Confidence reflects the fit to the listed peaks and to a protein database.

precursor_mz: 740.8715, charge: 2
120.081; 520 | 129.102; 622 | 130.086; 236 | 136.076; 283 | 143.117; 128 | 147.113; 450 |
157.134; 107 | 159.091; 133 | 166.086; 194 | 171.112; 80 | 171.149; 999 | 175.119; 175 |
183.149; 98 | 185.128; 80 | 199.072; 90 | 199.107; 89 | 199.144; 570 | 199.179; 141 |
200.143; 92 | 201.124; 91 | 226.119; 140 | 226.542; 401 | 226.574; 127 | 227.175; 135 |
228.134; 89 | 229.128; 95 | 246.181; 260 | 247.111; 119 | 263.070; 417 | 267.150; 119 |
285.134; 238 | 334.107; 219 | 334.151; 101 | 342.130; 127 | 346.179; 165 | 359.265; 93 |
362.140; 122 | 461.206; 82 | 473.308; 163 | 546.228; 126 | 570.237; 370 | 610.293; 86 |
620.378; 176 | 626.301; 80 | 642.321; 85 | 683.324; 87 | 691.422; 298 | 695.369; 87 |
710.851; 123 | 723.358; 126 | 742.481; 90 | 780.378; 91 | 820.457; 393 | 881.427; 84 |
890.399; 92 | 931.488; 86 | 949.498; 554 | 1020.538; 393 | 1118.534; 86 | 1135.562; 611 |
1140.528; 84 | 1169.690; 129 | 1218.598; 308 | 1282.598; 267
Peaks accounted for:
- y1, 147.11
- y2, 246.18
- y3, 359.27
- y4, 473.31
- y5, 620.38
- y7, 820.46
- y8, 949.50
- y9, 1020.54
- y10, 1135.56
- y11, 1282.60
- b2, 199.14
- b3, 346.18
- b4, 461.21
- y1-H2O, 129.10
- y1-NH3, 130.09
- y8-H2O, 931.49
- y10-NH3, 1118.53
- y11-CH4SO, 1218.60
- a2, 171.15
- internal NI, 228.13
- internal VM[Oxidation], 247.11
- internal M[Oxidation]D, 263.07
- internal M[Oxidation]DA, 334.11
- internal VM[Oxidation]D, 362.14
- F immonium, 120.08
Call: VVM[Oxidation]DAEEAFNIVK 0.99
PTMs: oxidation on M3
Molecular formula: C65H105N15O22S
Mass error: +0.3 ppm
Intensity explained: 60%
Bonds covered: 10 of 12
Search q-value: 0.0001
Order not fixed by the main ion series: E7-A8

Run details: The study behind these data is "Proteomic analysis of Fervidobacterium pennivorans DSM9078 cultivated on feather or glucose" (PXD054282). The sample was taken from Fervidobacterium pennivorans DSM 9078. The peptides result from digestion with trypsin. Measured on Orbitrap Exploris 480.